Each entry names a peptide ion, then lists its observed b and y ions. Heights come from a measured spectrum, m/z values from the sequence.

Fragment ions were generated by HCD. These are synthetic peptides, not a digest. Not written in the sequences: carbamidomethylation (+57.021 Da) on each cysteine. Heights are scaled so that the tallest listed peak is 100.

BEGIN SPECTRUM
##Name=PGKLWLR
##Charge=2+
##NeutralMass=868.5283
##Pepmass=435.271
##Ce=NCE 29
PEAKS
155.0815,12.9 "b2"
175.1190,43.9 "y1"
283.1765,14.6 "b3"
288.2030,11.0 "y2"
358.2343,14.5 "y5++"
386.7451,14.8 "y6++"
396.2605,11.3 "b4"
474.2823,44.6 "y3"
587.3664,73.5 "y4"
695.4239,1.8 "b6"
715.4614,24.5 "y5"
772.4828,100.0 "y6"
END SPECTRUM

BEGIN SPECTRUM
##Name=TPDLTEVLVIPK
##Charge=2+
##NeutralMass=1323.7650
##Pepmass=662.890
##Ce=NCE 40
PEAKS
147.1128,56.0 "y1"
199.1077,52.9 "b2"
244.1656,100.0 "y2"
314.1347,26.6 "b3"
357.2496,14.9 "y3"
427.2187,12.8 "b4"
528.2664,4.9 "b5"
657.3090,9.3 "b6"
756.3774,9.7 "b7"
869.4615,5.8 "b8"
898.5608,4.5 "y8"
END SPECTRUM

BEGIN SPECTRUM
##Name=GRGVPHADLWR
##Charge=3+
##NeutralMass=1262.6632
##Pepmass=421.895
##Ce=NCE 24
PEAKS
175.1190,9.6 "y1"
214.1299,1.3 "b2"
234.1399,20.9 "b5++"
271.1513,1.5 "b3"
302.6693,82.8 "b6++"
330.6768,1.2 "y5++"
338.1879,19.0 "b7++"
361.1983,5.8 "y2"
370.2197,28.2 "b4"
395.7014,29.7 "b8++"
399.2063,2.8 "y6++"
447.7327,9.5 "y7++"
452.2434,7.0 "b9++"
467.2725,14.6 "b5"
474.2823,27.9 "y3"
525.7776,3.0 "y9++"
545.2831,2.2 "b10++"
589.3093,46.7 "y4"
603.8282,1.1 "y10++"
604.3314,4.1 "b6"
660.3464,100.0 "y5"
797.4053,8.9 "y6"
894.4581,1.3 "y7"
END SPECTRUM